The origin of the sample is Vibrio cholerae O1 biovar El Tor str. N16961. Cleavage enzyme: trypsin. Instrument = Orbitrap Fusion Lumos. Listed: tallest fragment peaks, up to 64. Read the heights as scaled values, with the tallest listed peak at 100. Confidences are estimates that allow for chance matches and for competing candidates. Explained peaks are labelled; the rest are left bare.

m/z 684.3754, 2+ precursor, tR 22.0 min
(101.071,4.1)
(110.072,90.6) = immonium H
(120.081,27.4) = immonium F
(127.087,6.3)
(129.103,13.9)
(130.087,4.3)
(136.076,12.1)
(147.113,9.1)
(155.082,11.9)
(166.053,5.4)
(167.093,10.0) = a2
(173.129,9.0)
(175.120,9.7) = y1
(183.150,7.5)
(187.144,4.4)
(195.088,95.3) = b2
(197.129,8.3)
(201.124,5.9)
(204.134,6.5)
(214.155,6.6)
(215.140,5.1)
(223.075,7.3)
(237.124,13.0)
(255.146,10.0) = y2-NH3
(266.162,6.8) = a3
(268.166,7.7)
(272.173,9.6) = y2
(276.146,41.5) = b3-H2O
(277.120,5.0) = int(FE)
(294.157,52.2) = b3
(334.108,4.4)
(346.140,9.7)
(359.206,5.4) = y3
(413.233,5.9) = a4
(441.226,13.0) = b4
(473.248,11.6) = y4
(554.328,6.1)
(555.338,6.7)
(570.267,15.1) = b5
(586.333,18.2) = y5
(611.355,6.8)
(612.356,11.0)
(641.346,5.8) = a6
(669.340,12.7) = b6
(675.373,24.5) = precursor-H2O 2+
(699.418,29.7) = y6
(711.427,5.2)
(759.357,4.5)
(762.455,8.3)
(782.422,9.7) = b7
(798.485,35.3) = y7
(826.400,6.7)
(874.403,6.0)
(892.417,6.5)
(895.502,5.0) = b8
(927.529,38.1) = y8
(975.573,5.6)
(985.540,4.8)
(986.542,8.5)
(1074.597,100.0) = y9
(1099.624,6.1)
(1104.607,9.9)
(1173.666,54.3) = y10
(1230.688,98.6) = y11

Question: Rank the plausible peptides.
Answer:
  HGVFEVLLNSPR (99%)

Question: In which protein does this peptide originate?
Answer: Twitching motility protein PilT (VC_0463, Q9KUQ2), residues 276 to 287.

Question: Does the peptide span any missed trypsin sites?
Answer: None were missed.

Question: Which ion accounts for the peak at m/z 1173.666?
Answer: The peak at m/z 1173.666 is assigned to y10, which represents the last 10 residues (VFEVLLNSPR), charge 1+.